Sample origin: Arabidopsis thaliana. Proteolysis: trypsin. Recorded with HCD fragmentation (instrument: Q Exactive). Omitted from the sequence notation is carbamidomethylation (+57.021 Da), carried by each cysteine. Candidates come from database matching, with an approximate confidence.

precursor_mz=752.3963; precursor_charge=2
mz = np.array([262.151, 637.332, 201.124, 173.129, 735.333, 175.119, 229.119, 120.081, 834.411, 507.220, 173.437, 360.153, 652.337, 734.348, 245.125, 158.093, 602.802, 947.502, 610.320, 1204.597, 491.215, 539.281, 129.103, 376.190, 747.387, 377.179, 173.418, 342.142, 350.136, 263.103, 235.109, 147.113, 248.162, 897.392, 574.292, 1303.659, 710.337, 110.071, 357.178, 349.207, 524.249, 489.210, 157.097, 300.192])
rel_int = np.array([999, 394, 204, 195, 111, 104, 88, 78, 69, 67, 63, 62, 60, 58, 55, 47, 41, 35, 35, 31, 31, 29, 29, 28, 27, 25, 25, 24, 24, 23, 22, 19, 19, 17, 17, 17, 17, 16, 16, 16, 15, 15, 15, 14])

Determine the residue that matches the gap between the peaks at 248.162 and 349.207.
The distance between the peaks is 101.045, which fits the residue mass of threonine (T), 101.048.

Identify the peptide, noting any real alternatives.
TVVGAEISHNFTTK - firm

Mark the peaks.
147.11 (y1+) | 248.16 (y2+) | 349.21 (y3+) | 610.32 (y5+) | 747.39 (y6+) | 834.41 (y7+) | 947.50 (y8+) | 574.29 (y10++) | 1204.60 (y11+) | 602.80 (y11++) | 1303.66 (y12+) | 652.34 (y12++) | 201.12 (b2+) | 300.19 (b3+) | 129.10 (y1-H2O+) | 539.28 (b6-H2O+) | 173.13 (a2+) | 357.18 (VGAE internal) | 110.07 (immonium H) | 120.08 (immonium F)

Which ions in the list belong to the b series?
b2 and b3.

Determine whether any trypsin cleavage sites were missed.
None.

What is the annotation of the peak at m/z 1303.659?
Ion: y12+. m/z: 1303.659. Corresponds to the last 12 residues (VGAEISHNFTTK), charge 1+.

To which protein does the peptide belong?
Mitochondrial outer membrane protein porin 3 (VDAC3, Q9SMX3), residues 194 to 207; the same sequence is also encoded elsewhere (other genes: 3).